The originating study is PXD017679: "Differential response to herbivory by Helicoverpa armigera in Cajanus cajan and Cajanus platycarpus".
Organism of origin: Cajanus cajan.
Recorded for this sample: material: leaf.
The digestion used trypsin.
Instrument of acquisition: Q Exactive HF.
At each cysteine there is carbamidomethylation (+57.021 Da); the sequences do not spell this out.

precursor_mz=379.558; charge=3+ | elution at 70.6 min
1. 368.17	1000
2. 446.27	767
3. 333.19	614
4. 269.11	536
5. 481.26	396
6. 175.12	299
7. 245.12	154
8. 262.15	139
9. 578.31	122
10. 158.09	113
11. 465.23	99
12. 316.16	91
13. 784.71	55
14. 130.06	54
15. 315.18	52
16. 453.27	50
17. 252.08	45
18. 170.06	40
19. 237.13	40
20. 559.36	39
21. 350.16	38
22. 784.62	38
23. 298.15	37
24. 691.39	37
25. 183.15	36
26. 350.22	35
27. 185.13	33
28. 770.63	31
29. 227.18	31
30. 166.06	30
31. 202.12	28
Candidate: MHVIPLLASR (high)
Molecular formula: C51H89N15O12S
Matched intensity: 90%
Cleavages seen: 8 of 9
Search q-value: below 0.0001
From protein: Sucrose-phosphate synthase (KK1_005963, A0A151U227)
Residues: 956-965
Measured neutral mass: 1135.652 Da
Annotated peaks: y1-NH3 158.09, y1 175.12, internal-LA 185.13, internal-LL 227.18, internal-HV 237.13, y2-NH3 245.12, y2 262.15, b2 269.11, y3-H2O 315.18, y3-NH3 316.16, y3 333.19, b3-H2O 350.16, internal-HVI 350.22, b3 368.17, y4 446.27, a4 453.27, b4 481.26, y5 559.36, b5 578.31, b6 691.39